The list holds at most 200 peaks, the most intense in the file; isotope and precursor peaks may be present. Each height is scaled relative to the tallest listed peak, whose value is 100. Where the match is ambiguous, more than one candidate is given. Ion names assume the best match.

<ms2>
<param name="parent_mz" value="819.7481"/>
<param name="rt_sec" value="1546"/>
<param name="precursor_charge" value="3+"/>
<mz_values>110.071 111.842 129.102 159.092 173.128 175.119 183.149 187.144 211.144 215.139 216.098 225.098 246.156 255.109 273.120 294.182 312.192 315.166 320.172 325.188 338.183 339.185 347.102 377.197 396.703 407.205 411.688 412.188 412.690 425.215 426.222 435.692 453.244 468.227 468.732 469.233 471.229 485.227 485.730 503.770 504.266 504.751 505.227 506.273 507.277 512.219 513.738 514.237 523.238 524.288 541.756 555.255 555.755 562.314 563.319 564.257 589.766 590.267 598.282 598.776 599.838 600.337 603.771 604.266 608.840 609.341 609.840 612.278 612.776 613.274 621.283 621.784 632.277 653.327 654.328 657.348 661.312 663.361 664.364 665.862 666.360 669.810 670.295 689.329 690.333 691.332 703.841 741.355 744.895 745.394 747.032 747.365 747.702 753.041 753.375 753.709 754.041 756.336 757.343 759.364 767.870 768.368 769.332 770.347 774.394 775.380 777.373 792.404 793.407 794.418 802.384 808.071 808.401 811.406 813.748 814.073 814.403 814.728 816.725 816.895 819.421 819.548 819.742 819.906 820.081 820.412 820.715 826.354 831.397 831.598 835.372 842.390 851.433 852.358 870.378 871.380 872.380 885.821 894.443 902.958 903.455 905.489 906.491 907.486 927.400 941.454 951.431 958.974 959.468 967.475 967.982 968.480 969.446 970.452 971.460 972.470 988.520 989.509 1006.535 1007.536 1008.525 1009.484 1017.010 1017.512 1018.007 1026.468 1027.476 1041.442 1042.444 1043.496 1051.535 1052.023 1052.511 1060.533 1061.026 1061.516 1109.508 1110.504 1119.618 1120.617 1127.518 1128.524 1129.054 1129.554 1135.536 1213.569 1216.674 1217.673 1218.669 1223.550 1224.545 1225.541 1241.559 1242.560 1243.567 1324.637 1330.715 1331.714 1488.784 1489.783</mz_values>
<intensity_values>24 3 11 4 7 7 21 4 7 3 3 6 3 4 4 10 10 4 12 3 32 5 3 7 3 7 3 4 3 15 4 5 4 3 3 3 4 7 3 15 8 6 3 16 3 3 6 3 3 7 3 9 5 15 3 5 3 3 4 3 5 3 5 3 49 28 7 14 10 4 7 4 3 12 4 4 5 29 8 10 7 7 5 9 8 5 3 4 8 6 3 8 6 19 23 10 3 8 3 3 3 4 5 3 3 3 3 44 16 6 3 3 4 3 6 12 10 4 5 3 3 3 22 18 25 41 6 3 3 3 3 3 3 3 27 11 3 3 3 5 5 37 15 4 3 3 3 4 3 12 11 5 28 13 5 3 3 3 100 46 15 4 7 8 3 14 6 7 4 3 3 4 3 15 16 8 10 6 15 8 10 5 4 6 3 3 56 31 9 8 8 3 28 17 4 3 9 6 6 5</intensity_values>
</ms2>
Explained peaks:
y1: 175.119
y2: 246.156
y3: 377.197
y5: 562.314
y6: 663.361
y7: 792.404
y7(2+): 396.703
y8: 905.489
y8(2+): 453.244
y9: 1006.535
y9(2+): 503.770
y10: 1119.618
y11: 1216.674
y11(2+): 608.840
y12: 1330.715
y12(2+): 665.862
y14: 1488.784
y14(2+): 744.895
y17(2+): 902.958
y18(2+): 967.475
y19(2+): 1017.010
y20(2+): 1060.533
y21(2+): 1129.054
y21(3+): 753.041
b3: 338.183
b4: 425.215
b5: 524.288
b6: 653.327
b7: 756.336
b8: 870.378
b8(2+): 435.692
b9: 969.446
b9(2+): 485.227
b10: 1026.468
b10(2+): 513.738
b11: 1127.518
b11(2+): 564.257
b12: 1241.559
b12(2+): 621.283
b13(2+): 669.810
y7-H2O: 774.394
y7-NH3: 775.380
y9-H2O: 988.520
y9-NH3: 989.509
y11-H2O(2+): 599.838
y12-NH3(2+): 657.348
y17-NH3(2+): 894.443
y18-NH3(2+): 958.974
y20-NH3(2+): 1052.023
b3-H2O: 320.172
b4-H2O: 407.205
b5-H2O: 506.273
b9-H2O: 951.431
b10-NH3(2+): 505.227
b11-H2O: 1109.508
b11-H2O(2+): 555.255
b12-H2O: 1223.550
b12-H2O(2+): 612.278
b15-H2O(2+): 767.870
b15-NH3(2+): 768.368
a2: 173.128
a9: 941.454
a12: 1213.569
p-H2O(3+): 813.748
p-NH3(3+): 814.073
p(3+): 819.742
int. PI-CO: 183.149
int. IT-CO: 187.144
int. PI: 211.144
int. IT: 215.139
int. TN: 216.098
int. HS: 225.098
int. GTN-H2O: 255.109
int. GTN: 273.120
int. PIT-H2O: 294.182
int. PIT: 312.192
int. NPI: 325.188
int. ECN: 347.102
imm H: 110.071
b3 iso1: 339.185
b9(2+) iso1: 485.730
b5-H2O iso1: 507.277
b10(2+) iso1: 514.237
b11-H2O(2+) iso1: 555.755
y5 iso1: 563.319
y11-H2O(2+) iso1: 600.337
y11(2+) iso1: 609.341
y11(2+) iso2: 609.840
b12-H2O(2+) iso1: 612.776
b12-H2O(2+) iso2: 613.274
b12(2+) iso1: 621.784
b6 iso1: 654.328
y6 iso1: 664.364
y12(2+) iso1: 666.360
y14(2+) iso1: 745.394
y21(3+) iso1: 753.375
y21(3+) iso2: 753.709
y21(3+) iso3: 754.041
b7 iso1: 757.343
y7 iso1: 793.407
y7 iso2: 794.418
p-NH3(3+) iso1: 814.403
p(3+) iso1: 820.081
p(3+) iso2: 820.412
b8 iso1: 871.380
b8 iso2: 872.380
y17(2+) iso1: 903.455
y8 iso1: 906.491
y18-NH3(2+) iso1: 959.468
y18(2+) iso1: 967.982
y18(2+) iso2: 968.480
b9 iso1: 970.452
b9 iso2: 971.460
b9 iso3: 972.470
y9 iso1: 1007.536
y19(2+) iso1: 1017.512
y19(2+) iso2: 1018.007
b10 iso1: 1027.476
y20(2+) iso1: 1061.026
b11-H2O iso1: 1110.504
y10 iso1: 1120.617
b11 iso1: 1128.524
y21(2+) iso1: 1129.554
y11 iso1: 1217.673
y11 iso2: 1218.669
b12-H2O iso1: 1224.545
b12-H2O iso2: 1225.541
b12 iso1: 1242.560
b12 iso2: 1243.567
y12 iso1: 1331.714
y14 iso1: 1489.783
Ranking:
1) SIHSVECNVGTNPITIETGKMAR	99%
Formula: C102H173N31O35S2
Calculated mass: 2456.2152 Da
Share of listed intensity explained: 83%
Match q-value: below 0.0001
Taxon: Akkermansia muciniphila
Residues the ladder does not order: S1-I2, G19-K20

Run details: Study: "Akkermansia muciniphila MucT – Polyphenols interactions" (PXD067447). The sample analysed here came from Akkermansia muciniphila ATCC BAA-835. Recorded for this sample: strain: MucT (ATCC BAA-835); material: cells; medium: basal medium; treatment: vehicle control; time: 21 h. enzyme=trypsin. Acquired on Orbitrap Exploris 480 with HCD.